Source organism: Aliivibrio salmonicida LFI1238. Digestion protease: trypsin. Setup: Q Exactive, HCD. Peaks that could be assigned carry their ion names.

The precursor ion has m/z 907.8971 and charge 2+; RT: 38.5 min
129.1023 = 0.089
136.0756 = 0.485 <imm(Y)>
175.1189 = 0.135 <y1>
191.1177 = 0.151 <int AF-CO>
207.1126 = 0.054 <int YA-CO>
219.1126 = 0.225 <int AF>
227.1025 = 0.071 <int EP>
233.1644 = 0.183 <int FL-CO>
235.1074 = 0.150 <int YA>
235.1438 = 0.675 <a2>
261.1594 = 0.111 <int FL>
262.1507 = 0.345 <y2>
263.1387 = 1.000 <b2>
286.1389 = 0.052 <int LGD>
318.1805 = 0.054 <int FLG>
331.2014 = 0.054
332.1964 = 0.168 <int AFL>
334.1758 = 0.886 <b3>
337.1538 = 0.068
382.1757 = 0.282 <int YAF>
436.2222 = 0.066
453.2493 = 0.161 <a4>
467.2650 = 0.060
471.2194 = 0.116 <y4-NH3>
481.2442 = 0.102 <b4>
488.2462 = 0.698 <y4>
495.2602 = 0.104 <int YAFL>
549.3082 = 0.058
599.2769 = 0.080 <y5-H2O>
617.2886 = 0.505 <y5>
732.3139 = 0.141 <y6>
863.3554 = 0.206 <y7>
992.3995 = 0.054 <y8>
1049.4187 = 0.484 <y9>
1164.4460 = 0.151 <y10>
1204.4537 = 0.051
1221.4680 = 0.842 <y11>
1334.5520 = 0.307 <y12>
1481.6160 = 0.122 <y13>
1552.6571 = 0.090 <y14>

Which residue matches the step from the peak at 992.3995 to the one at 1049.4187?
Peak-to-peak difference 57.0192; matches glycine (G), residue mass 57.0215.

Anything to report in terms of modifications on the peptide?
No, nothing to report.

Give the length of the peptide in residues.
Residue count: 16.

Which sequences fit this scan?
VYAFLGDGEMDEPESR
How sure: secure

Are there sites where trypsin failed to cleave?
No.

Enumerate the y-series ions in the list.
y1, y2, y4, y5, y6, y7, y8, y9, y10, y11, y12, y13 and y14.

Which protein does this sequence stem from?
Pyruvate dehydrogenase E1 component (aceE, B6ELF6), residues 223 to 238.

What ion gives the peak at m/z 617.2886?
m/z: 617.2886 | Ion: y5 | Description: the last 5 residues (EPESR), charge 1+